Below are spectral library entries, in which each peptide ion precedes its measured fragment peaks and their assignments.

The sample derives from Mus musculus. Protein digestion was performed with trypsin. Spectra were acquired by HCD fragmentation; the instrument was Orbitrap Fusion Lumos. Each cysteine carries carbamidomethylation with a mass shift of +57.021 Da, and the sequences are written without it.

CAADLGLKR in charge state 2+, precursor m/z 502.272
(129.0655 26) (129.1016 230) (130.0854 133) (133.0423 217)(a1) (139.8164 23)
(141.0652 172) (143.5643 20) (147.1120 228) (149.4514 31) (149.4618 93)
(149.4730 56) (149.4827 30) (152.8321 22) (157.0963 48) (159.0574 40)
(159.1120 98) (161.0914 24) (173.0923 41) (173.4958 200) (175.1036 31)
(175.1183 343)(y1) (178.0527 27) (185.0911 109) (186.0688 51) (186.1220 31)
(187.0528 95) (187.1071 34) (199.1802 80) (204.0793 861)(a2) (209.0598 26)
(215.0470 32) (227.1749 129) (232.0744 490)(b2) (240.1349 52) (246.1803 115)
(258.1447 157) (276.1550 206) (282.2674 27) (286.0856 33) (293.7054 79)(y5^2)
(303.1117 311)(b3) (303.2130 58)(y2) (316.6715 106) (322.6815 69) (351.2172 34)(y6^2)
(356.2177 54) (364.7203 33) (379.2214 39) (379.6734 63) (386.7366 89)(y7^2)
(389.2376 76) (400.1305 51)(b4-18) (401.1133 32) (408.7160 88) (416.2988 36)(y3)
(418.1393 199)(b4) (422.2548 62)(y8^2) (444.2584 51) (445.2529 40) (473.3191 446)(y4)
(493.2680 205)(prec-18^2) (493.7617 264)(prec-17^2) (515.2941 59) (516.2981 60) (543.3271 37)
(569.3734 35)(y5-17) (586.4043 719)(y5) (621.2898 42) (632.3365 253) (643.3529 245)
(644.3557 246) (656.4041 74) (701.4319 540)(y6) (711.4080 35) (719.3528 31)
(729.4454 118) (739.4332 47) (755.4515 58) (756.4380 119) (757.4409 280)
(772.4685 1000)(y7) (816.4232 112) (828.5123 92) (843.5023 271)(y8) (856.5068 134)
Match confidence: 99%